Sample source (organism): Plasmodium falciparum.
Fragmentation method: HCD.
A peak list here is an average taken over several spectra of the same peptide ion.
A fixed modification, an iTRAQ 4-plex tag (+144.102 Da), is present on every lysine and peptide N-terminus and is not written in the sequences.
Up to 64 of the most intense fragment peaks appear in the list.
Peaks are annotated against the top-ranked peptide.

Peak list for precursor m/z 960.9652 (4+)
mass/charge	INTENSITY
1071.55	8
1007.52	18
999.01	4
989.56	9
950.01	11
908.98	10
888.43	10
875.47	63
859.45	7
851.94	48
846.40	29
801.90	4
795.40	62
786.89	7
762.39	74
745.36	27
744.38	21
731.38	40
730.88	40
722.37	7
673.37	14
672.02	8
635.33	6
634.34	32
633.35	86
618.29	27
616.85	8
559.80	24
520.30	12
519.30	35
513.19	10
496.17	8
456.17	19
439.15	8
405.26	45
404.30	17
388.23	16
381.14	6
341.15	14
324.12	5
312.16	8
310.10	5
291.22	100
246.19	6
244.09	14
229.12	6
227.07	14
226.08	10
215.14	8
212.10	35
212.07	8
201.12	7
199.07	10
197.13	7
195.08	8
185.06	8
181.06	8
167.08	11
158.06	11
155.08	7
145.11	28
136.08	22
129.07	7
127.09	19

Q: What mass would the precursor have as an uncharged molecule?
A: By the relation M = (m/z − 1.00728) × 4, M is 3839.832 Da.

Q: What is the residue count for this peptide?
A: Residue count: 29.

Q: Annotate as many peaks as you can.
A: {"y1 +K": 291.22, "y2 +N": 405.26, "y3 +N": 519.30, "y4 +N": 633.35, "y5 +E": 762.39, "y6 +L": 875.47, "b4": 618.29, "b5 +L": 731.38, "b6 +D": 846.40, "b7^2 +K": 559.80, "b9^2 +IN": 673.37, "b10^2 +D": 730.88, "b11^2 +E": 795.40, "b12^2 +L": 851.94, "y2-NH3": 388.23, "y5-H2O": 744.38, "y5-NH3": 745.36, "b10-NH3^2": 722.37, "b11-NH3^2": 786.89, "b14-H3PO4^2": 950.01, "b15-H3PO4^2": 1007.52, "internal GP-CO": 127.09, "internal GP": 155.08, "internal TL-H2O": 197.13, "internal LD-CO": 201.12, "internal PN": 212.10, "internal TL": 215.14, "internal NE-H2O": 226.08, "internal LD": 229.12, "internal NE": 244.09, "internal PNE": 341.15, "internal PNED": 456.17, "cleaved tag": 145.11, "y4 13C": 634.34, "y4 13C2": 635.33}

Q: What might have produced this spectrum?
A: ETNELDKINDELLT[+79.9663]DQGPNEDTLLENNNK
Chance of being right: 95%
Other contenders: none found

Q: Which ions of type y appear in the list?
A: y1, y2, y3, y4, y5 and y6.

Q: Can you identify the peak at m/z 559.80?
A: The m/z 559.80 peak is b7^2, meaning the first 7 residues (ETNELDK), charge 2+.

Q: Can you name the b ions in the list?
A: b4, b5, b6, b7, b9, b10, b11 and b12.